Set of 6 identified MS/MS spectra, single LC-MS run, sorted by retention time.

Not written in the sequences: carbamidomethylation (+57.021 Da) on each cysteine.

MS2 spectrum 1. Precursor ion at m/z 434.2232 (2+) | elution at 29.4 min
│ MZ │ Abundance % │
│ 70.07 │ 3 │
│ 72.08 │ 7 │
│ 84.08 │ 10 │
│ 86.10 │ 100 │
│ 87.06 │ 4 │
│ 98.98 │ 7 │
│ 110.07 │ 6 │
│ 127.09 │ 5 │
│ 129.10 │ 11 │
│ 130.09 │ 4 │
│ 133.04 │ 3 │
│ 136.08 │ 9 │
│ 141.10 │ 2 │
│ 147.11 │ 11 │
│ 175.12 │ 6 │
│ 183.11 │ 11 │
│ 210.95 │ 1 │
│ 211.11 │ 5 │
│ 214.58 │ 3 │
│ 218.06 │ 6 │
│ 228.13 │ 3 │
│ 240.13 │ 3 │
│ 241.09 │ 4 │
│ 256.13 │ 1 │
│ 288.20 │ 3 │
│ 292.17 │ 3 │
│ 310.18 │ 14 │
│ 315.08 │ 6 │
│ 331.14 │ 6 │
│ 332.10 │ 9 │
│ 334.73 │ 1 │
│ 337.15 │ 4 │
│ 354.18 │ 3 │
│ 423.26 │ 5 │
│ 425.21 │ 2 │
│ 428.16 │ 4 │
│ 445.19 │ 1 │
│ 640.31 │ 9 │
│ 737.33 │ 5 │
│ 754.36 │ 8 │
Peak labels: 84.08 immonium K-NH3, 86.10 immonium L/I, 87.06 immonium N, 129.10 y1-H2O, 130.09 y1-NH3, 133.04 immonium C(cam), 136.08 immonium Y, 147.11 y1, 211.11 b2-NH3, 218.06 internal-GC, 228.13 b2, 292.17 y2-H2O, 310.18 y2, 331.14 internal-GCL, 332.10 internal-NGC, 423.26 y3, 425.21 precursor-H2O²⁺, 428.16 b4-NH3, 445.19 b4, 640.31 y5, 737.33 y6-NH3, 754.36 y6
Peptide call: LNGCLYK [99%]
PTMs: only the fixed ones
Mass error: -0.2 ppm
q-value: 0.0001

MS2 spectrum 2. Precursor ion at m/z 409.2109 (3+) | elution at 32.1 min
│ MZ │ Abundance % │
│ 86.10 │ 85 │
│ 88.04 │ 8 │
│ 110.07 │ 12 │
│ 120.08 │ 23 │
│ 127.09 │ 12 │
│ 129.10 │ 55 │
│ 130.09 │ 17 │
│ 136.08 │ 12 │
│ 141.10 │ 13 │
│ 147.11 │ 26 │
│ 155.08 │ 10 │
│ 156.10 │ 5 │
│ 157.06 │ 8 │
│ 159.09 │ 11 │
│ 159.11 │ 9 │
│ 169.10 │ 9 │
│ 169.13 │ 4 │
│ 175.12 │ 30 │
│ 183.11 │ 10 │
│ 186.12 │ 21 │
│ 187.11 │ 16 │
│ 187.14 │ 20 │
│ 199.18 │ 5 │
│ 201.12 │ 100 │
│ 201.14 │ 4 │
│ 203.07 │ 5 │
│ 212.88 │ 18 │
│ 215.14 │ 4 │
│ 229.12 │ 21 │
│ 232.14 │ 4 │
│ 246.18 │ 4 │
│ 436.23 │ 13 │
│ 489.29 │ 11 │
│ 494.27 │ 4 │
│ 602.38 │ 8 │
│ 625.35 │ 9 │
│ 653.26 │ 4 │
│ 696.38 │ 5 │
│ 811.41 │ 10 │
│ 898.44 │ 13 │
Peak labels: 86.10 immonium L/I, 88.04 a1, 110.07 immonium H, 129.10 y1-H2O, 130.09 y1-NH3, 147.11 y1, 159.11 internal-VS-CO, 169.10 internal-VS-H2O, 187.11 internal-VS, 201.12 a2, 203.07 internal-SD, 229.12 b2, 246.18 y2, 494.27 y4-NH3, 625.35 y5, 696.38 y6, 811.41 y7, 898.44 y8
Peptide call: DLVSDANQHVK [99%]
PTMs: none
Mass error: +0.8 ppm
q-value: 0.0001

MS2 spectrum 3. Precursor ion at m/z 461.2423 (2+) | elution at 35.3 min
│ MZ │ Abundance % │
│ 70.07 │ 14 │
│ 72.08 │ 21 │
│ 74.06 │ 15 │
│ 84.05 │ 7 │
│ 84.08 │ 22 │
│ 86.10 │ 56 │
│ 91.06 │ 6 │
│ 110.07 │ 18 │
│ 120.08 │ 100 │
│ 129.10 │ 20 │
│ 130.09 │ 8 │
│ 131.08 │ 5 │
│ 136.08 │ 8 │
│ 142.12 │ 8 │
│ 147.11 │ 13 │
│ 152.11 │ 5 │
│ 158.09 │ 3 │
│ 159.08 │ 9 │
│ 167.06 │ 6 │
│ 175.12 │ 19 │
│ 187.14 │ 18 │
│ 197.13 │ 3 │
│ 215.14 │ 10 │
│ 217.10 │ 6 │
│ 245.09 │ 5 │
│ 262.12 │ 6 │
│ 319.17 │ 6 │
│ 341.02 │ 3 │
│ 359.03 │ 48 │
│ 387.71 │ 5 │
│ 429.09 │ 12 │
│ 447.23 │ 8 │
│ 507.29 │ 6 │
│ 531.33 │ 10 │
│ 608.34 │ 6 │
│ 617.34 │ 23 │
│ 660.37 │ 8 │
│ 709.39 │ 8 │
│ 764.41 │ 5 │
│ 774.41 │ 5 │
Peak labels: 72.08 immonium V, 84.05 immonium E-H2O, 86.10 immonium L/I, 120.08 immonium F, 158.09 y1-NH3, 175.12 y1, 245.09 b2-NH3, 262.12 b2, 387.71 y7²⁺, 531.33 y5, 660.37 y6, 774.41 y7
Peptide call: FNEGSVIR [98%]
PTMs: none
Mass error: -1.7 ppm
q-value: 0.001

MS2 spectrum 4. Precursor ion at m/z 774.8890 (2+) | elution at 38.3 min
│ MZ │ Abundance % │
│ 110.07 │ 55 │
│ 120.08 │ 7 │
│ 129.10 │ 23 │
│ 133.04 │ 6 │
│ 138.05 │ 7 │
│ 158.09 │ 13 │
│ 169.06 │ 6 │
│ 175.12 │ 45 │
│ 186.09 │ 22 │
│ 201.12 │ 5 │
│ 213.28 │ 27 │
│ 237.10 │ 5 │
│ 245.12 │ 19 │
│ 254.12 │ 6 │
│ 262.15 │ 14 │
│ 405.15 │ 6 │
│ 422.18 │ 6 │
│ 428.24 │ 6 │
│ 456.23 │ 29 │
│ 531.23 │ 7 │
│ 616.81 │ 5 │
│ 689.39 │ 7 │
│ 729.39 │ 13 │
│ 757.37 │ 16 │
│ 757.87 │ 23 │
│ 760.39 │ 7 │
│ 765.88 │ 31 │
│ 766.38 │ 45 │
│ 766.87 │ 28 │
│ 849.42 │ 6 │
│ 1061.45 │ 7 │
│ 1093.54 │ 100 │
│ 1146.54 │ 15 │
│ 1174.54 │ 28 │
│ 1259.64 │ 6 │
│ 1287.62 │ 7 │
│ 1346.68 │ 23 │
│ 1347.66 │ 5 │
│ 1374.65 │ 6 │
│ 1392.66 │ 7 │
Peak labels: 120.08 immonium F, 133.04 immonium C(cam), 158.09 a2, 169.06 b2-NH3, 175.12 y1, 186.09 b2, 201.12 internal-SL, 245.12 y2-NH3, 262.15 y2, 422.18 b7-NH3²⁺, 428.24 a4, 456.23 b4, 531.23 b10²⁺, 616.81 y11-NH3²⁺, 689.39 y7, 765.88 precursor-H2O²⁺, 766.38 precursor-NH3²⁺, 849.42 y8, 1061.45 b10, 1093.54 y10, 1146.54 a11, 1174.54 b11, 1259.64 a12, 1287.62 b12, 1346.68 y12-NH3, 1374.65 b13
Peptide call: GQNRPFCGGSLISR [99%]
PTMs: only the fixed ones
Mass error: +0.5 ppm
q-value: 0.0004

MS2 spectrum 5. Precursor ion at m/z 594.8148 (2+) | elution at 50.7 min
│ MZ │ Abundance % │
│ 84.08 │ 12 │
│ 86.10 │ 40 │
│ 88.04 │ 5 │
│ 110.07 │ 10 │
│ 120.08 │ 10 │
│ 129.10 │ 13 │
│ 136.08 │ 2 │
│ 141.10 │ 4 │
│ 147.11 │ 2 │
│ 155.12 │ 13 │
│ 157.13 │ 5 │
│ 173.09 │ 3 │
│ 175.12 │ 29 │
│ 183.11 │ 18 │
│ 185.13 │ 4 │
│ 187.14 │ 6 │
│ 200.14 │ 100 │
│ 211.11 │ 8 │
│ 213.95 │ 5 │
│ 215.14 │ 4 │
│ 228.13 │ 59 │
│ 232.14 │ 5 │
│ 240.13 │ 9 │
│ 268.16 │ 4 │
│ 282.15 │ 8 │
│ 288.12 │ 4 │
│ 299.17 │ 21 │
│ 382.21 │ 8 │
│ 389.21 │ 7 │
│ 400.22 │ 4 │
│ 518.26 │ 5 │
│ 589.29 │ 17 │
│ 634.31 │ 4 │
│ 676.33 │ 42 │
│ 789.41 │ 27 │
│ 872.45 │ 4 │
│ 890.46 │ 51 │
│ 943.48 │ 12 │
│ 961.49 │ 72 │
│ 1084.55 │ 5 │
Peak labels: 86.10 immonium L/I, 88.04 immonium D, 157.13 internal-LA-CO, 173.09 internal-AT, 175.12 y1, 185.13 internal-LA, 187.14 internal-TL-CO, 200.14 a2, 211.11 b2-NH3, 215.14 internal-TL, 228.13 b2, 282.15 b3-NH3, 288.12 internal-SAE, 299.17 b3, 382.21 b4-H2O, 389.21 y3, 400.22 b4, 518.26 y4, 589.29 y5, 676.33 y6, 789.41 y7, 872.45 y8-H2O, 890.46 y8, 943.48 y9-H2O, 961.49 y9
Peptide call: NLATLSAEVDR [99%]
PTMs: none
Mass error: +0.4 ppm
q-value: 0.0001

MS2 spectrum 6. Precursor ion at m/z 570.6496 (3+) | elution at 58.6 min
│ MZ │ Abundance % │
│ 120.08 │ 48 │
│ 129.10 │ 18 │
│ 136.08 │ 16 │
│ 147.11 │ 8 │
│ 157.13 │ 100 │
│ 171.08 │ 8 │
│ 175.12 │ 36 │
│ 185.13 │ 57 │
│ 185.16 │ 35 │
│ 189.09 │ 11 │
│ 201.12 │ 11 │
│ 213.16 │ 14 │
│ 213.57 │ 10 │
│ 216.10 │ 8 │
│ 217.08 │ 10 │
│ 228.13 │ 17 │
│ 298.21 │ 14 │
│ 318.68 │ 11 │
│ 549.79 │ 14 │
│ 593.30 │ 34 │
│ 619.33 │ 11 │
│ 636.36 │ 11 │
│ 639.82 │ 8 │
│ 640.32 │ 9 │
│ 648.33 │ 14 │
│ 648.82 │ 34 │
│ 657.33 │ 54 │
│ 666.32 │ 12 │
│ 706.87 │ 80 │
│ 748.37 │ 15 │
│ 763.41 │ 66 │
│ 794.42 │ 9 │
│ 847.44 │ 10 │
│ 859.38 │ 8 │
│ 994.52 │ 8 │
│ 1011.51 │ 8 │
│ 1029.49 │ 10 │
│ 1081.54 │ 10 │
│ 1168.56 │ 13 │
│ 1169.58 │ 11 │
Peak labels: 120.08 immonium F, 157.13 a2, 175.12 y1, 185.13 b2, 185.16 internal-IV-CO, 213.16 internal-IV, 216.10 internal-QS, 228.13 internal-VQ, 298.21 b3, 318.68 y5²⁺, 549.79 y9²⁺, 593.30 y10²⁺, 619.33 y5-NH3, 636.36 y5, 648.33 y11-H2O²⁺, 648.82 y11-NH3²⁺, 657.33 y11²⁺, 706.87 y12²⁺, 748.37 y6-NH3, 763.41 y13²⁺, 847.44 y7-NH3, 994.52 y8-NH3, 1081.54 y9-NH3
Peptide call: AIIVQSSFVETGFRR [99%]
PTMs: none
Mass error: +0.5 ppm
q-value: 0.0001

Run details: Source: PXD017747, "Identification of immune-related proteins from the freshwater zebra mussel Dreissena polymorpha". The biological material was derived from Dreissena polymorpha. Digestion protease: trypsin. The measurements were made on Q Exactive HF.